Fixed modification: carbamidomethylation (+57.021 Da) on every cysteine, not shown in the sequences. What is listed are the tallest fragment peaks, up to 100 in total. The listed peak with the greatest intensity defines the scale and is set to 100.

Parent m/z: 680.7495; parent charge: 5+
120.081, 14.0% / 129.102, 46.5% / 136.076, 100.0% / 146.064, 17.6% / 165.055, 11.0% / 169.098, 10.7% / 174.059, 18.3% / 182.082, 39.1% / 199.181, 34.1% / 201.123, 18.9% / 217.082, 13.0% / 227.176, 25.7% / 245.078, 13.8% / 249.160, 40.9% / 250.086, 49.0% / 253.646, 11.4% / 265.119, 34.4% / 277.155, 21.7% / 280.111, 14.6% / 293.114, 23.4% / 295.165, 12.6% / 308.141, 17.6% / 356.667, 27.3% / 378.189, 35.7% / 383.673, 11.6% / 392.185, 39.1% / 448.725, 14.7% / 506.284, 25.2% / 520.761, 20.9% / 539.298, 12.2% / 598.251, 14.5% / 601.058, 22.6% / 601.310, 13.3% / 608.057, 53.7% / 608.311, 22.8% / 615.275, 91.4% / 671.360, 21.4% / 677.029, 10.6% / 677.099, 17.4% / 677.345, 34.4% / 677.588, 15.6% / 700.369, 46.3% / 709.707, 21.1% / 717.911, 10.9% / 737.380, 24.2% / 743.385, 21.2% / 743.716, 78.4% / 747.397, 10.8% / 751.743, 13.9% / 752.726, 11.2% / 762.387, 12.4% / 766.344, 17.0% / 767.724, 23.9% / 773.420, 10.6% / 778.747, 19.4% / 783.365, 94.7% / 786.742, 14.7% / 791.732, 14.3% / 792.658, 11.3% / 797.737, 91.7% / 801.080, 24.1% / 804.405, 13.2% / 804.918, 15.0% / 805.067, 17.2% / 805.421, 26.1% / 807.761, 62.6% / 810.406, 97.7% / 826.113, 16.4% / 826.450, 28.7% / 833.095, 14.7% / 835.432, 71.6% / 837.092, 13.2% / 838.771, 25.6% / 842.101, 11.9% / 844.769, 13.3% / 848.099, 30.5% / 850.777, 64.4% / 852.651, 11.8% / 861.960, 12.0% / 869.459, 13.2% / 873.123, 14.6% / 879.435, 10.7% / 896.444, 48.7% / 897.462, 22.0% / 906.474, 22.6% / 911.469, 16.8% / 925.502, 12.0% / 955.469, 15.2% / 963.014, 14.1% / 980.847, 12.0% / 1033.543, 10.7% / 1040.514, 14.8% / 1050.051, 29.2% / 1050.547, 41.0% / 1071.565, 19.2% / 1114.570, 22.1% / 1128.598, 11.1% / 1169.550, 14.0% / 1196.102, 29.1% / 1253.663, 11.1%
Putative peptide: DEKNQPAIIYESSICKKLIEEKYEKICA
Probability correct: 99%
Precursor mass error: +0.3 ppm
Cleavages seen: 16 of 27
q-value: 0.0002
Protein: Serine/threonine-protein kinase TOR (LOC113507623, A0A7E5WZH8)
Residues: 304-331
Organism: Trichoplusia ni
Ions assigned:
| m/z | ion |
|---|---|
| 136.076 | Imm-Y |
| 783.365 | b7 |
| 797.737 | y19+++ |
| 615.275 | b5 |
| 835.432 | y20+++ |
| 250.086 | y2 |
| 896.444 | b8 |
| 700.369 | y17+++ |
| 1050.547 | b18-H2O++ |
| 249.160 | IY-CO internal |
| 392.185 | b7++ |
| 265.119 | YE-CO internal |
| 677.345 | precursor-NH3^5 |
| 199.181 | II-CO internal |
| 1050.051 | y17++ |
| 1196.102 | y19++ |
| 356.667 | b6++ |
| 227.176 | II internal |
| 293.114 | YE internal |
| 906.474 | y14++ |
| 1114.570 | y18++ |
| 897.462 | y14-H2O++ |
| 277.155 | IY internal |
| 671.360 | y16+++ |
| 743.385 | y18+++ |
| 520.761 | y8++ |
| 201.123 | SI internal |
| 308.141 | b5++ |
| 766.344 | b7-NH3 |
| 911.469 | y7 |
| 1040.514 | y8 |
| 448.725 | b8++ |
| 873.123 | b22+++ |
| 598.251 | b5-NH3 |
| 963.014 | y15++ |
| 1169.550 | y9 |
| 245.078 | b2 |
| 217.082 | a2 |
| 383.673 | b7-NH3++ |
| 169.098 | PA internal |

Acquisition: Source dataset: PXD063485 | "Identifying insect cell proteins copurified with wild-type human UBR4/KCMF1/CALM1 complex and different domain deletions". In terms of species, the sample is from Trichoplusia ni. Sample details: strain: High Five cells; material: purified recombinant human UBR4/KCMF1/CALM1 complex with copurified insect proteins; extract: HisTrap affinity and size-exclusion purification. The digest was prepared with Asp-N. Measured on Orbitrap Exploris 480 (HCD).